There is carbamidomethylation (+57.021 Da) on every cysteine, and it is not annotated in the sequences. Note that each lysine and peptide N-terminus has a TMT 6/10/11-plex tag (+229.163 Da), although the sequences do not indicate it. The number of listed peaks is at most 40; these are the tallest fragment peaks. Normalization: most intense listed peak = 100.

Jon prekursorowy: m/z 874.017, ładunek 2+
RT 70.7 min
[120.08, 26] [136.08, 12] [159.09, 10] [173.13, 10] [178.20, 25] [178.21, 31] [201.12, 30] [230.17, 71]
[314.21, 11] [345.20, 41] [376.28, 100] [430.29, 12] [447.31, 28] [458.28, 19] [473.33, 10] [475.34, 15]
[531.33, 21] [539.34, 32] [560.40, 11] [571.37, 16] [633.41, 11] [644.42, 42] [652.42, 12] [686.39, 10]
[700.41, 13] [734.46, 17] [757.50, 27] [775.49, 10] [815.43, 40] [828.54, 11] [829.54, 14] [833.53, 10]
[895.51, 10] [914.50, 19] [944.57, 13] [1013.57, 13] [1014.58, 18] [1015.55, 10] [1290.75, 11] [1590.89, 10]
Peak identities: cleaved tag = 230.17, b1 = 345.20, y1 = 376.28, a2 = 430.29, b2 = 458.28, y2 = 475.34, b3 = 571.37, y4 = 633.41, b4 = 700.41, y5 = 734.46, b5 = 815.43, y6 = 833.53, b6 = 914.50, b7 = 1013.57
Candidates, best first:
1) DILEDVVTSAVK [secure]
PTMs: only the fixed ones
Molecular formula: C72[13C]8H137N15[15N]2O25
Calculated mass: 1746.0181 Da
Protein: Brefeldin A-inhibited guanine nucleotide-exchange protein 2 (Arfgef2, A2A5R2)
Taxon: Mus musculus
Residues the ladder does not order: S9-A10
Likely interfering peptide: TTVLLADM[+15.9949]NDFGTVNEIYK (3+, m/z 873.47): b3 = 531.33, y2 = 539.34, b4 = 644.42, y3 = 652.42, b5 = 757.50, b6 = 828.54, y5 = 895.51

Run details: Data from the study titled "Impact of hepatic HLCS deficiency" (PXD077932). The specimen is from Mus musculus. Recorded for this sample: run type: fraction series; material: liver; genotype: Hlcs floxed; time: 24 h fasted; tmt mix: eGFP-injected control and iCre-injected Hlcs liver knockout; fraction: 5. The protein sample was treated with trypsin for digestion. MS2 spectra: HCD, acquired on Orbitrap Fusion Lumos.